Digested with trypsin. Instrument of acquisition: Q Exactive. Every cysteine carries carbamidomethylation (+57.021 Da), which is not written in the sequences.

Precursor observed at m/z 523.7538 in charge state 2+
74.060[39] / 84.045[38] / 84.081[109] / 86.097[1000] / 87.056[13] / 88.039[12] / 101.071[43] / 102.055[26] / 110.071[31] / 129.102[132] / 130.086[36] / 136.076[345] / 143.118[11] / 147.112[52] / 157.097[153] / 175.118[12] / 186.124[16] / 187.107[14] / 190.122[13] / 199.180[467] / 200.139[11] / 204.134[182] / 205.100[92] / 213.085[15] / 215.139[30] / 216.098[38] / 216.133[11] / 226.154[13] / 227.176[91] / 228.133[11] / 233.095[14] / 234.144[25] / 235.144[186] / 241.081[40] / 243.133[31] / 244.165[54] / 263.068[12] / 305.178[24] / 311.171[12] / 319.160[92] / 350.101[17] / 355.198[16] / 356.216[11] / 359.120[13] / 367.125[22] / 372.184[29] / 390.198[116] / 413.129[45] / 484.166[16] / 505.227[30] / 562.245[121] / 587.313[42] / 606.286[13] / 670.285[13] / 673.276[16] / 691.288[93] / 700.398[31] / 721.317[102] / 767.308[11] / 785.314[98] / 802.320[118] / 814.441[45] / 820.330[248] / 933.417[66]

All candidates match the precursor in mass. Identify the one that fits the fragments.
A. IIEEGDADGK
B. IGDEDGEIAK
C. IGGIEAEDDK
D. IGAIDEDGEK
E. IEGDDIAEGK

Selected: A, IIEEGDADGK.

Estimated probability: 99%
Identified fragments:
mz,ion
147.112,y1
204.134,y2
319.160,y3
390.198,y4
505.227,y5
562.245,y6
691.288,y7
820.330,y8
933.417,y9
227.176,b2
356.216,b3
129.102,y1-H2O
130.086,y1-NH3
186.124,y2-H2O
187.107,y2-NH3
372.184,y4-H2O
673.276,y7-H2O
802.320,y8-H2O
199.180,a2
215.139,int(IE-CO)
243.133,int(IE)
359.120,int(GDAD)
84.045,E-H2O immonium
84.081,K-NH3 immonium
86.097,L/I immonium
88.039,D immonium
102.055,E immonium